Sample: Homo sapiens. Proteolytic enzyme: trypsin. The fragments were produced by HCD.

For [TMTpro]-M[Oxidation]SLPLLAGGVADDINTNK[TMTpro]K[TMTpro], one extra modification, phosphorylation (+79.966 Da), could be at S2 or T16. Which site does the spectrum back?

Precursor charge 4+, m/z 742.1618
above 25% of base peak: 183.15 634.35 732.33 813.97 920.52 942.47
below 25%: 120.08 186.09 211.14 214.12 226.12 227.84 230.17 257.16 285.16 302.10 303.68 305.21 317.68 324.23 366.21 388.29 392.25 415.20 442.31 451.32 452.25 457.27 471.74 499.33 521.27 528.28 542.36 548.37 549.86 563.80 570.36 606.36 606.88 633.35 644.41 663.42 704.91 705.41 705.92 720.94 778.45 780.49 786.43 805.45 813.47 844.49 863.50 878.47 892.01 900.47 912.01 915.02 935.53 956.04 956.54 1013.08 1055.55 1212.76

Take y9²⁺ at 813.97, y12²⁺ at 920.52 and b5 at 942.47: this evidence fits S2 and not T16. site: S2 | peptide: [TMTpro]-M[Oxidation]S[Phospho]LPLLAGGVADDINTNK[TMTpro]K[TMTpro].

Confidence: 0.99
Peak assignments:
* 183.15 = internal LP-CO
* 186.09 = internal AGG
* 211.14 = internal LP
* 214.12 = internal GGV
* 285.16 = internal AGGV
* 302.10 = internal ADD
* 305.21 = tag ion
* 324.23 = internal LPL
* 442.31 = y2²⁺
* 451.32 = y1
* 452.25 = b1
* 499.33 = y3²⁺
* 521.27 = b2-H3PO4
* 549.86 = y4²⁺
* 606.88 = y5²⁺
* 634.35 = b3-H3PO4
* 663.42 = y6²⁺
* 720.94 = y7²⁺
* 732.33 = b3
* 778.45 = y8²⁺
* 805.45 = y9-NH3²⁺
* 813.97 = y9²⁺
* 844.49 = b5-H3PO4
* 863.50 = y10²⁺
* 878.47 = b5-CH4SO
* 892.01 = y11²⁺
* 912.01 = y12-NH3²⁺
* 920.52 = y12²⁺
* 942.47 = b5
* 956.04 = y13²⁺
* 956.54 = y13²⁺ isotope
* 1055.55 = b6
* 1212.76 = y5